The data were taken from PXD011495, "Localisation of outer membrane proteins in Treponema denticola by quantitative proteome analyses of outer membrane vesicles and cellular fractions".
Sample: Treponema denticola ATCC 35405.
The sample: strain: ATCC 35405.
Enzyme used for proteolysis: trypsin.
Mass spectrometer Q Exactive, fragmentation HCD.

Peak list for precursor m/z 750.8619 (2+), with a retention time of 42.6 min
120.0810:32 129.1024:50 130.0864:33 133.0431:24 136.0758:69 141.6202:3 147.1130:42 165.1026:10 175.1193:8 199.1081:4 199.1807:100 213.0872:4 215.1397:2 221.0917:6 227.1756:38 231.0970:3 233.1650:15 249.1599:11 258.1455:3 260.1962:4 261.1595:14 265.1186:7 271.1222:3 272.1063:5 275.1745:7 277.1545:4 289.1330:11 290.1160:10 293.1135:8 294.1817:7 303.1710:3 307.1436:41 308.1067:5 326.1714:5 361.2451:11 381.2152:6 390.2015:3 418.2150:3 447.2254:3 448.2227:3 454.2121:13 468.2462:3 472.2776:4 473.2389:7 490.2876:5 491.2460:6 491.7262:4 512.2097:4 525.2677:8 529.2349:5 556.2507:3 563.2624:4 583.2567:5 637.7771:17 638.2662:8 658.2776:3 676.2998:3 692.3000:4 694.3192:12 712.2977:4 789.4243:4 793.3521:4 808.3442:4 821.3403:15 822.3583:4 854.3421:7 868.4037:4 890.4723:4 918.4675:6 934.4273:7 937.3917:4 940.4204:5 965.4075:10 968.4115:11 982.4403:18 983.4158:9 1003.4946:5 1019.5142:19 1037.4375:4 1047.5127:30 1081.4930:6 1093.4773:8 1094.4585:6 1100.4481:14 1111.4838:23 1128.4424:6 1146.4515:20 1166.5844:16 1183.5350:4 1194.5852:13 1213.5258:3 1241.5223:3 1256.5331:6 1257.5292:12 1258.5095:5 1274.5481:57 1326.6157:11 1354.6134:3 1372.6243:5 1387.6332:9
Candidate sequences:
1) LLYENREEFC(cam)K (99%)
Formula: C66H101N17O21S
Theoretical neutral mass: 1499.7079 Da
Matched intensity: 70%
Backbone bonds with an ion: 10 of 10
Measured neutral mass: 1499.709 Da
Order not fixed by the main ion series: none
Peak annotations:
  120.08 immonium F
  129.10 y1-H2O+
  130.09 y1-NH3+
  133.04 immonium C(cam)
  136.08 immonium Y
  147.11 y1+
  199.18 a2+
  227.18 b2+
  249.16 internal LY-CO
  265.12 internal YE-CO
  277.15 internal LY
  289.13 y2-H2O+
  290.12 y2-NH3+
  293.11 internal YE
  307.14 y2+
  308.11 internal FC(cam)
  454.21 y3+
  491.73 y7++
  529.23 internal ENRE
  556.25 y8++
  583.26 y4+
  637.78 y9++
  694.32 y10++
  712.30 y5+
  789.42 b6+
  868.40 y6+
  890.47 a7+
  918.47 b7+
  965.41 y7-NH3+
  982.44 y7+
  1019.51 a8+
  1047.51 b8+
  1093.48 y8-H2O+
  1094.46 y8-NH3+
  1111.48 y8+
  1166.58 a9+
  1194.59 b9+
  1256.53 y9-H2O+
  1257.53 y9-NH3+
  1274.55 y9+
  1326.62 a10+
  1354.61 b10+
  1387.63 y10+